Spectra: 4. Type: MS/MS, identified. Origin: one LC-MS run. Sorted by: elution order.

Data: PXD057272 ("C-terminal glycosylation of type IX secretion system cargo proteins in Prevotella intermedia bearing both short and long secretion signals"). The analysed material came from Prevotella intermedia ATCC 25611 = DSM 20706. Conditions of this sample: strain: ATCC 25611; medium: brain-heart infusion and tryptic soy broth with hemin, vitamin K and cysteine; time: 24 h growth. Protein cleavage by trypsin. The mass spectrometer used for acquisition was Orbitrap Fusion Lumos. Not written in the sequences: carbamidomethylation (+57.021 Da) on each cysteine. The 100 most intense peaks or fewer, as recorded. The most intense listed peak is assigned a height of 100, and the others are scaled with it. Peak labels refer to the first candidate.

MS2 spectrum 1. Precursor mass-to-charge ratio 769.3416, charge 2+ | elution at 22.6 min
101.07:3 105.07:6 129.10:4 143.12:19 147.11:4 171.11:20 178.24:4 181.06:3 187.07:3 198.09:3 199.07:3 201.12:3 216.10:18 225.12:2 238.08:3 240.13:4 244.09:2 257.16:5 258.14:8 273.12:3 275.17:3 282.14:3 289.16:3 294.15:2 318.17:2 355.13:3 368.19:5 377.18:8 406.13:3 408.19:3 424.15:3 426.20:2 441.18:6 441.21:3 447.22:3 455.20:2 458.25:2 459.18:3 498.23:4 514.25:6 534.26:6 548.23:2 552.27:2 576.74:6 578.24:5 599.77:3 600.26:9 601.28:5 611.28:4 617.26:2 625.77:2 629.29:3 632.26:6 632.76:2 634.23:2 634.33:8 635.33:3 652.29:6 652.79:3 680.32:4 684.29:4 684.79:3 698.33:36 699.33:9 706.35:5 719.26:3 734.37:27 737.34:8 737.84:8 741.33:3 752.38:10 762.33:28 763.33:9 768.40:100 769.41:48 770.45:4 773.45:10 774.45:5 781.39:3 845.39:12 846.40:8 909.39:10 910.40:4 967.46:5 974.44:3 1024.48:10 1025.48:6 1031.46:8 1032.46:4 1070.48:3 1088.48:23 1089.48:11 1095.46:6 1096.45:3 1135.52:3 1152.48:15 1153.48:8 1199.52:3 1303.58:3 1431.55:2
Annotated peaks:
Q immonium: 101.07
y1-H2O: 129.10
a2: 143.12
y1: 147.11
b2: 171.11
b3-H2O: 240.13
internal GGE: 244.09
b3: 258.14
internal SQG: 273.12
y2: 294.15
b4-H2O: 368.19
y3-CH4SO: 377.18
b5-NH3: 426.20
y3: 441.18
y7++: 455.20
y4-CH4SO: 514.25
y9++: 548.23
y10++: 576.74
y4: 578.24
y5-CH4SO: 601.28
b7-H2O: 611.28
b7: 629.29
y11-NH3++: 632.26
y11-NH3++ M+1: 632.76
y12-CH4SO++: 652.29
y12-CH4SO++ M+1: 652.79
y12++: 684.29
y12++ M+1: 684.79
y6-CH4SO: 698.33
y6-CH4SO M+1: 699.33
precursor-CH4SO++: 737.34
precursor-CH4SO++ M+1: 737.84
y6: 762.33
y6 M+1: 763.33
y7-CH4SO: 845.39
y7-CH4SO M+1: 846.40
y7: 909.39
y7 M+1: 910.40
y8-CH4SO: 974.44
y9-CH4SO: 1031.46
y9-CH4SO M+1: 1032.46
y10-CH4SO: 1088.48
y10-CH4SO M+1: 1089.48
y9: 1095.46
y9 M+1: 1096.45
y10: 1152.48
y10 M+1: 1153.48
y12-CH4SO: 1303.58
Match: GLSQGGEFPSHM[Oxidation]M[Oxidation]K (0.99)

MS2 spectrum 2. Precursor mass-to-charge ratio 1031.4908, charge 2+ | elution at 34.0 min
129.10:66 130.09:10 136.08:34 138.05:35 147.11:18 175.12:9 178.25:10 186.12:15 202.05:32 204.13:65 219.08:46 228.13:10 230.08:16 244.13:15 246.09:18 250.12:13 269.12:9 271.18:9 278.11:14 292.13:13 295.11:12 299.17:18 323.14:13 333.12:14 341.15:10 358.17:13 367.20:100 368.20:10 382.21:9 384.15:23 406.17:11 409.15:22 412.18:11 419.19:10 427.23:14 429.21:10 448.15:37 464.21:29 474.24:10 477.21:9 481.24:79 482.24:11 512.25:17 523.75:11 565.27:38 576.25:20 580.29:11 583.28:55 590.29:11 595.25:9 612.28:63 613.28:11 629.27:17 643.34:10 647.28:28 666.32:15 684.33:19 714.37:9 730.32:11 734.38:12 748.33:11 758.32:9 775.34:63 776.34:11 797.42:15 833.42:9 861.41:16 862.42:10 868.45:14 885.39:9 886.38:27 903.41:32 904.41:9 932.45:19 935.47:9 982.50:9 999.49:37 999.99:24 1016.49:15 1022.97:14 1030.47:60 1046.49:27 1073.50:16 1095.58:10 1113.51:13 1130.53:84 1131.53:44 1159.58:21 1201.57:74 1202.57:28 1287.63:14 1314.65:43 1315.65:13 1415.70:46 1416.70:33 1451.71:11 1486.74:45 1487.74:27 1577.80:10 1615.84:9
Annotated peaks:
y1-H2O: 129.10
y1-NH3: 130.09
Y immonium: 136.08
y1: 147.11
y2-H2O: 186.12
y2: 204.13
b2: 219.08
internal GGI: 228.13
internal ND: 230.08
internal DK: 244.13
internal MN: 246.09
internal NY-CO: 250.12
b3-CH4SO: 269.12
internal NY: 278.11
internal QY: 292.13
internal YM: 295.11
internal GIQ: 299.17
b3: 333.12
internal NDK: 358.17
y3: 367.20
y3 M+1: 368.20
b4-CH4SO: 384.15
internal YMN: 409.15
internal NDKA: 429.21
b4: 448.15
y4-NH3: 464.21
y4: 481.24
y4 M+1: 482.24
b5-CH4SO: 512.25
b11++: 523.75
b5: 576.25
b12++: 580.29
b6-CH4SO: 583.28
y5-NH3: 595.25
y5: 612.28
y5 M+1: 613.28
b6-H2O: 629.27
b6: 647.28
b7-CH4SO: 684.33
b7-H2O: 730.32
b7: 748.33
y6-NH3: 758.32
y6: 775.34
y6 M+1: 776.34
b8-CH4SO: 797.42
a8: 833.42
b8: 861.41
b8 M+1: 862.42
b9-CH4SO: 868.45
y7-NH3: 886.38
y7: 903.41
y7 M+1: 904.41
b9: 932.45
b11-CH4SO: 982.50
precursor-CH4SO++: 999.49
precursor-CH4SO++ M+1: 999.99
y8: 1016.49
precursor-NH3++: 1022.97
b11: 1046.49
y9: 1073.50
b12-CH4SO: 1095.58
y10-NH3: 1113.51
y10: 1130.53
y10 M+1: 1131.53
b12: 1159.58
y11: 1201.57
y11 M+1: 1202.57
b13: 1287.63
y12: 1314.65
y12 M+1: 1315.65
y13: 1415.70
y13 M+1: 1416.70
y14: 1486.74
y14 M+1: 1487.74
Match: AM[Oxidation]NDKATLAGGIQYMNYGK (0.99)

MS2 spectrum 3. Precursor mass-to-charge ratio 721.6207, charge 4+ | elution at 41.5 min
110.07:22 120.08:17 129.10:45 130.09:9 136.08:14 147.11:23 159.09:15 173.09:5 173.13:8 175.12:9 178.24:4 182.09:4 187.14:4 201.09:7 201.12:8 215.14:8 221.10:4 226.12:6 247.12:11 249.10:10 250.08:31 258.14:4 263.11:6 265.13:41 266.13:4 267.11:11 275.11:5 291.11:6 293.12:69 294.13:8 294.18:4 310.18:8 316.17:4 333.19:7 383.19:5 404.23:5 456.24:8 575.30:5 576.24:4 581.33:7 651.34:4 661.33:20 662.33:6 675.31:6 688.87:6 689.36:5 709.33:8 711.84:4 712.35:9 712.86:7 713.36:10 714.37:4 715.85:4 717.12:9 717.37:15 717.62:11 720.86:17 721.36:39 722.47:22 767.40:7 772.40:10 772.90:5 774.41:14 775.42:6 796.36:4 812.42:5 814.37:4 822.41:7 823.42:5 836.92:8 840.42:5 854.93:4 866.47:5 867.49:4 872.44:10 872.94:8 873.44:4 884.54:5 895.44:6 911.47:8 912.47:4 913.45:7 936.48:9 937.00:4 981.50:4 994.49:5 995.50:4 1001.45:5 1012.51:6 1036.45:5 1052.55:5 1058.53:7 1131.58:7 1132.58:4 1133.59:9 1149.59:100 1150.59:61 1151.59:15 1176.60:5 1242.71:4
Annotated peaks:
H immonium: 110.07
F immonium: 120.08
y1-H2O: 129.10
y1-NH3: 130.09
y1: 147.11
W immonium: 159.09
a2: 173.09
b2: 201.09
y2-NH3: 316.17
y2: 333.19
y3: 404.23
y8++: 456.24
y12++: 651.34
y6: 661.33
y6 M+1: 662.33
y13++: 715.85
precursor-H2O++++: 717.12
precursor-NH3++++: 717.37
precursor-NH3++++ M+1: 717.62
y14++: 772.40
y14++ M+1: 772.90
y7: 774.41
y7 M+1: 775.42
b7-H2O: 796.36
b7: 814.37
y15++: 836.92
b16-H2O++: 854.93
y16++: 872.44
y16++ M+1: 872.94
y16++ M+2: 873.44
y8: 911.47
y8 M+1: 912.47
y17++: 936.48
b9-H2O: 994.49
b9-H2O M+1: 995.50
b9: 1012.51
y9: 1058.53
b21-H2O++: 1131.58
Match: EANKQNEVVKAELEGSVFHLGAEAWK (0.99)

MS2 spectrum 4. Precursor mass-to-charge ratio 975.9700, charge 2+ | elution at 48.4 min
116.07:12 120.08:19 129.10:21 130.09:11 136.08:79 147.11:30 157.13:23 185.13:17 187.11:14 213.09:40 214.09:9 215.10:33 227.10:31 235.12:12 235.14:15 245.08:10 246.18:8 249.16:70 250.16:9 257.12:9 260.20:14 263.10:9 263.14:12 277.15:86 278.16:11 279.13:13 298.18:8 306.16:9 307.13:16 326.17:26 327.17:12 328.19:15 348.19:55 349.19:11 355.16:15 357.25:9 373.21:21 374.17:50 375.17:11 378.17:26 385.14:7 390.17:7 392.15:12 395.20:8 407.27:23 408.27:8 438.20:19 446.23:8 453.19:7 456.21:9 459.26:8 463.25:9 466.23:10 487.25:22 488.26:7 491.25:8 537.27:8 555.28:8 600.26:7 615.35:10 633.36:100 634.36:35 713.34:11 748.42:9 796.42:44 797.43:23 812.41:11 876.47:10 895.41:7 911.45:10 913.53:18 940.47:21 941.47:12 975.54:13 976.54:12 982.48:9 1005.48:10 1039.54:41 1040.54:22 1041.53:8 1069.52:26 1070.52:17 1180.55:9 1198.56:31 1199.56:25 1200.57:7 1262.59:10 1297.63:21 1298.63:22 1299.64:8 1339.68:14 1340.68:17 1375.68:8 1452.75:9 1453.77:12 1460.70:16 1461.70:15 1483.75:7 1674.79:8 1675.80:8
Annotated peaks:
F immonium: 120.08
y1-H2O: 129.10
y1-NH3: 130.09
y1: 147.11
a2: 157.13
b2: 185.13
y3: 373.21
y4: 487.25
y4 M+1: 488.26
y5: 615.35
y8: 1005.48
y10: 1262.59
y11: 1375.68
Match: AIFDELEQMMQKNPEK (0.90)